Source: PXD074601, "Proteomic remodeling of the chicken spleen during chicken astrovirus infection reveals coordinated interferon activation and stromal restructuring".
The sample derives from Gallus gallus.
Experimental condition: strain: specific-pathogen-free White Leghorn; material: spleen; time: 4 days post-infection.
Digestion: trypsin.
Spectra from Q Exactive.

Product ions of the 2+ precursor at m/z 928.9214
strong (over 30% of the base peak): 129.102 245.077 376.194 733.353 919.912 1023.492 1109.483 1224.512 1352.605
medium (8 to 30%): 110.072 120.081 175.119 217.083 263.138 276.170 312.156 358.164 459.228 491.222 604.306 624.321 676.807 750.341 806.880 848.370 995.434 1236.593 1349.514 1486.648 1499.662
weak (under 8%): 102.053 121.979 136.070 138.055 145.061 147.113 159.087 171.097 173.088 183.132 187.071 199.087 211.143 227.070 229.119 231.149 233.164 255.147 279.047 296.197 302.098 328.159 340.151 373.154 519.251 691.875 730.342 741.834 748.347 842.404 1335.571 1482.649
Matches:
#1 EDIFKDNFDELDNSR, probability 99%
Modifications: none | Mass error: +3.1 ppm | Bonds covered: 12 of 14 | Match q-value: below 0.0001 | Taxon: Gallus gallus | Stretches of unproven order: E1-D2, N13-S14
Peak annotations: 175.119 -> y1; 376.194 -> y3; 491.222 -> y4; 604.306 -> y5; 733.353 -> y6; 848.370 -> y7; 995.434 -> y8; 1109.483 -> y9; 1224.512 -> y10; 1352.605 -> y11; 676.807 -> y11^2; 1499.662 -> y12; 750.341 -> y12^2; 806.880 -> y13^2; 245.077 -> b2; 358.164 -> b3; 748.347 -> b6; 1335.571 -> y11-NH3; 1482.649 -> y12-NH3; 741.834 -> y12-NH3^2; 227.070 -> b2-H2O; 340.151 -> b3-H2O; 730.342 -> b6-H2O; 217.083 -> a2; 919.912 -> prec-H2O^2; 229.119 -> internal DI; 276.170 -> internal FK; 120.081 -> Imm-F